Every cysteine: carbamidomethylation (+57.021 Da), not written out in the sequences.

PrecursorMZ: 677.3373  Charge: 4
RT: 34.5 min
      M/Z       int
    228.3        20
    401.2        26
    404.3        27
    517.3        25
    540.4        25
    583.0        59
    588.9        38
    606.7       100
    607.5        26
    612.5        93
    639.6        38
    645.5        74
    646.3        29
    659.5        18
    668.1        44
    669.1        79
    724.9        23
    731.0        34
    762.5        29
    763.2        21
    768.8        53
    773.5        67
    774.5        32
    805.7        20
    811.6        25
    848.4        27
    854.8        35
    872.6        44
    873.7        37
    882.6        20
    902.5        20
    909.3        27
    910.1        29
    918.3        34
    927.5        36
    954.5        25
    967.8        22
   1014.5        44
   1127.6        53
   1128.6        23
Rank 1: QHDHLEAQKQEYQQAVQQLEQK
Reliability: probable
Modified residues: none | Molecular formula: C115H180N36O40 | Intensity explained: 41% | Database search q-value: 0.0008 | Protein: Nucleobindin-2 (Nucb2, Q9JI85) | Location: 378-399 | Stretches of unproven order: Q1-Q14, Q21-K22
Peak annotations: {"404.3": "y3 +EQK", "517.3": "y4 +L", "645.5": "y5 +Q", "773.5": "y6 +Q", "872.6": "y7 +V", "882.6": "b14 2+", "588.9": "b14 3+", "918.3": "b15 2+ +A", "612.5": "b15 3+", "967.8": "b16 2+ +V", "768.8": "b19 3+ +QQL", "811.6": "b20 3+ +E", "909.3": "b15-H2O 2+", "646.3": "y5 iso1", "774.5": "y6 iso1"}

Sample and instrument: The sample under study is from Rattus norvegicus. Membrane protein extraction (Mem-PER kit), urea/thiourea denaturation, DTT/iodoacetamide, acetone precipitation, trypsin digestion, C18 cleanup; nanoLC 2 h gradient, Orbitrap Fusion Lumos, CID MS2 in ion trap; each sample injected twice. Experimental condition: material: neonatal rat cardiomyocytes, membrane protein fraction. Enzyme: trypsin. The spectra were recorded on Orbitrap Fusion Lumos. The fragment scans are low resolution (about ±0.5 m/z).